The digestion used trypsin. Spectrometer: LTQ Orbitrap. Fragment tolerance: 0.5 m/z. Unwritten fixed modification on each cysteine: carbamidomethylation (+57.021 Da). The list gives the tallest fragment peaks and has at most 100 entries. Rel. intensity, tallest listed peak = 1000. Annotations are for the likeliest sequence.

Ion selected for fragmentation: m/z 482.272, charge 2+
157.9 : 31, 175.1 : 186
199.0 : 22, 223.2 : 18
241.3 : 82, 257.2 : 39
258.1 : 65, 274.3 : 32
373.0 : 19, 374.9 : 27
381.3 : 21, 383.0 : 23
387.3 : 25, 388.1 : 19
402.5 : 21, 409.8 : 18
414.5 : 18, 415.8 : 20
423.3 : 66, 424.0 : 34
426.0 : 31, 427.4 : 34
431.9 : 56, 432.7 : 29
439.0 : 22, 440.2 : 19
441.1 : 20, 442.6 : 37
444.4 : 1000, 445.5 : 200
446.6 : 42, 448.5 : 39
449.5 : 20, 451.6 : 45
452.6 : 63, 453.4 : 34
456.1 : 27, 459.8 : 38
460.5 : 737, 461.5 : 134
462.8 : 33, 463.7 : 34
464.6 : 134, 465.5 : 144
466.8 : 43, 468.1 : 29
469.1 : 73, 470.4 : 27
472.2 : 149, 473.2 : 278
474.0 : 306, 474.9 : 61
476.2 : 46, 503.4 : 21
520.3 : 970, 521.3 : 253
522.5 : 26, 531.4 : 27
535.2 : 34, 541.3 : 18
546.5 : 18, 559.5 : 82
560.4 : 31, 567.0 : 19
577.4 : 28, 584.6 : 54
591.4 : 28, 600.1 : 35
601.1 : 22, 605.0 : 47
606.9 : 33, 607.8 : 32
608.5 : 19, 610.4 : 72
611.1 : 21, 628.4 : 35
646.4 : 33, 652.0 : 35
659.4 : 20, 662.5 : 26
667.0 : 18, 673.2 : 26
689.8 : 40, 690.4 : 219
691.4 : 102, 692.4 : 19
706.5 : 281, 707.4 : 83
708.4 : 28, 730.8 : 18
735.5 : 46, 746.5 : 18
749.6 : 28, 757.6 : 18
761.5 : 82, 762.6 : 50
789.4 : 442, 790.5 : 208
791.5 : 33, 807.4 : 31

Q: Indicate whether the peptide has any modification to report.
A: No modifications to list.

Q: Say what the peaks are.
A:
175.1	y1 +R
274.3	y2 +V
444.4	y4 +GI
559.5	y5 +D
706.5	y6 +F
258.1	b2 +TR
520.3	b4 +FD
577.4	b5 +G
690.4	b6 +I
789.4	b7 +V
257.2	y2-17
241.3	b2-17
761.5	a7
473.2	precursor-18^2
445.5	y4 iso1
521.3	b4 iso1
560.4	y5 iso1
691.4	b6 iso1
707.4	y6 iso1
790.5	b7 iso1

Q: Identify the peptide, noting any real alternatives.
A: TRFDGIVR [high, 99%]

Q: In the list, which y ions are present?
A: y1, y2, y4, y5 and y6.

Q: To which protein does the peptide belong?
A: 60S ribosomal protein L11 (LEL_02083, A0A162L0E7, Akanthomyces lecanii), residues 166 to 173.

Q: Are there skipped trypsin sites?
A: missed=1; after R2.

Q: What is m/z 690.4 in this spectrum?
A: The identity of the m/z 690.4 peak is b6: the first 6 residues (TRFDGI), charge 1+.